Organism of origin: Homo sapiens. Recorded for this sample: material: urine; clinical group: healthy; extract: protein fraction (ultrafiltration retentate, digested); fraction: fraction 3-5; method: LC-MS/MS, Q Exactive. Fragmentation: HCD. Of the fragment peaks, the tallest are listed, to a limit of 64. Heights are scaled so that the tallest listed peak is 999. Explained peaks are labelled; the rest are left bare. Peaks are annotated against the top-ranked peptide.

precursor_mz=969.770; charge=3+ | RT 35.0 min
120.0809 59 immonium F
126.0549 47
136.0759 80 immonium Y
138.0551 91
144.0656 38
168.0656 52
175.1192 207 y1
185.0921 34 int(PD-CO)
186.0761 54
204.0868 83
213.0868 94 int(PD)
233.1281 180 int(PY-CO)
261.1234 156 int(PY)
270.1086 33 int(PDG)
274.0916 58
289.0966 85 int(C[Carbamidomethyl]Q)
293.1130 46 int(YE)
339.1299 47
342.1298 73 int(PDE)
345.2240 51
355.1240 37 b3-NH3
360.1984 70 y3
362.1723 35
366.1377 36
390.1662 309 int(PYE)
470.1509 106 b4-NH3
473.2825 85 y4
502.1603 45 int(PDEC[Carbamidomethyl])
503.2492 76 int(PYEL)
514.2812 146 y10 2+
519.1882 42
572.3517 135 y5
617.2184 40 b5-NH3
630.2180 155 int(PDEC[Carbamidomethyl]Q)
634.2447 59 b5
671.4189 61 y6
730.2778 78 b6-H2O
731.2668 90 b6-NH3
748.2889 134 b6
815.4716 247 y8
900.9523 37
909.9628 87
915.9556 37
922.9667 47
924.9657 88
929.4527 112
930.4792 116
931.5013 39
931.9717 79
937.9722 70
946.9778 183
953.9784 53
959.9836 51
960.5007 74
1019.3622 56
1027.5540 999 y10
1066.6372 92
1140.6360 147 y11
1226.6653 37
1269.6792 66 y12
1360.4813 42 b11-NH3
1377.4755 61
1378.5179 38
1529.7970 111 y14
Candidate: QENDFNPDEC[Carbamidomethyl]QPYELPDGSVVINAR at M+1
Probability correct: 0.90
Modifications: carbamidomethylation on C10; Elemental formula: C123H184N34O46S; Calculated mass: 2905.2825 Da; Matched intensity: 68%; Backbone bonds with an ion: 12 of 24; Protein's organism: Homo sapiens; Observed mass: 2906.288 Da (M+1 peak)